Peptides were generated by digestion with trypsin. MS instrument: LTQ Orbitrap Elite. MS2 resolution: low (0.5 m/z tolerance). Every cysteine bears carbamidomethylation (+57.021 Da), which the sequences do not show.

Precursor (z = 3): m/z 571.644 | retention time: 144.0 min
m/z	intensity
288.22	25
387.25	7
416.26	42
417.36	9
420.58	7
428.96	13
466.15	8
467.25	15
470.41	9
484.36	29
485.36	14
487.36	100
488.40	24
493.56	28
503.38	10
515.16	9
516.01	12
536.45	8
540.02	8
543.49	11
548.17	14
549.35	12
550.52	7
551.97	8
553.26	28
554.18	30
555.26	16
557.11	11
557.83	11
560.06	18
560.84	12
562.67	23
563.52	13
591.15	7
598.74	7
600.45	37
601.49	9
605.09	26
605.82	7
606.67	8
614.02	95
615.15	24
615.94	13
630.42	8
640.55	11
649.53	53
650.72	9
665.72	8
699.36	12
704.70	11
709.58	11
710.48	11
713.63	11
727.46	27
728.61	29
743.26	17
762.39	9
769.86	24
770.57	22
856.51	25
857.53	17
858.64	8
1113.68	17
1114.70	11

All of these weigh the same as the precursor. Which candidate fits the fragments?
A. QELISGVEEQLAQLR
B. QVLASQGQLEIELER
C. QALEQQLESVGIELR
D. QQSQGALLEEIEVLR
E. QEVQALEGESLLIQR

Option A. For the b and y ions, the match counts are 13 for A, 4 for B, 3 for C, 8 for D and 5 for E.

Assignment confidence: near certain
Peaks accounted for: 288.22 y2, 416.26 y3, 417.36 y3 13C, 428.96 b8²⁺, 484.36 b4, 487.36 y4, 488.40 y4 13C, 543.49 y9²⁺, 600.45 y5, 601.49 y5 13C, 614.02 b11²⁺, 640.55 b12-H2O²⁺, 649.53 b12²⁺, 710.48 y6-H2O or b7-NH3, 713.63 b13²⁺, 727.46 b7, 728.61 y13²⁺ or y6, 856.51 b8, 1113.68 b10, 1114.70 b10 13C